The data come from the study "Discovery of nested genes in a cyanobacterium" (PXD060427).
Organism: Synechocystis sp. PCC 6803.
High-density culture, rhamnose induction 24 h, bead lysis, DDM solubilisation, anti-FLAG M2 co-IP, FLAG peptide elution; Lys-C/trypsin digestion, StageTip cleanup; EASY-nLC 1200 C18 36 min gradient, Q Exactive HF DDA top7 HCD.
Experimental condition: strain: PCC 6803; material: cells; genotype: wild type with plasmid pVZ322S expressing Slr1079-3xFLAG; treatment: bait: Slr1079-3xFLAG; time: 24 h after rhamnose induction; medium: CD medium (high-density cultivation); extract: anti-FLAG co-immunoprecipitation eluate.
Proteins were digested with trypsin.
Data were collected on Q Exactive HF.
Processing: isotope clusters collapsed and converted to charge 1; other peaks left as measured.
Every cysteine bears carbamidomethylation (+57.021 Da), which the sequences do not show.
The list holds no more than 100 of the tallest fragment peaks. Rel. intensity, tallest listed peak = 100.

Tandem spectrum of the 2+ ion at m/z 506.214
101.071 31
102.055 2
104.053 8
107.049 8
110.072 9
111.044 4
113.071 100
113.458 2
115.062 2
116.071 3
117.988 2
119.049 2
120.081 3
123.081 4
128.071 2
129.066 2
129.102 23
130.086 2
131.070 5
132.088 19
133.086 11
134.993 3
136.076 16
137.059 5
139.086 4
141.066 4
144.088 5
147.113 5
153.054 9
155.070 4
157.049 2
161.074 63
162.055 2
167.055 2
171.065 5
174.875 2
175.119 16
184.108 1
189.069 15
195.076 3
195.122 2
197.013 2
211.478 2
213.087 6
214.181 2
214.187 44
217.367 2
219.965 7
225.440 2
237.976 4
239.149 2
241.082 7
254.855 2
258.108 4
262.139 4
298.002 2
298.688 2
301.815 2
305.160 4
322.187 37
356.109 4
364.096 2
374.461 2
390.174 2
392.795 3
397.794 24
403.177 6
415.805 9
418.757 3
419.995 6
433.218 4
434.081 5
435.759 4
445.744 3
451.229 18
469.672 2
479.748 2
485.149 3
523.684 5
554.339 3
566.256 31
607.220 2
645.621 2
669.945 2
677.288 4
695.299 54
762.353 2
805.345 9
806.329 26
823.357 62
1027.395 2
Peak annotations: 175.119 y(1) +R | 322.187 y(2) +F | 451.229 y(3) +E | 566.256 y(4) +D | 695.299 y(5) +E | 823.357 y(6) +Q | 189.069 b(2) +GM | 305.160 y(2)-17 | 433.218 y(3)-18 | 677.288 y(5)-18 | 805.345 y(6)-18 | 806.329 y(6)-17 | 403.177 y(6)-18^2+ | 161.074 a(2) | 258.108 int. QE | 101.071 immonium Q | 102.055 immonium E | 104.053 immonium M | 120.081 immonium F
Best hit: GMQEDEFR, 99%
Modified residues: none
Calculated monoisotopic mass: 1010.4127 Da
Share of listed intensity explained: 47%
Backbone bonds with an ion: 6 of 7
Protein's organism: Synechocystis sp.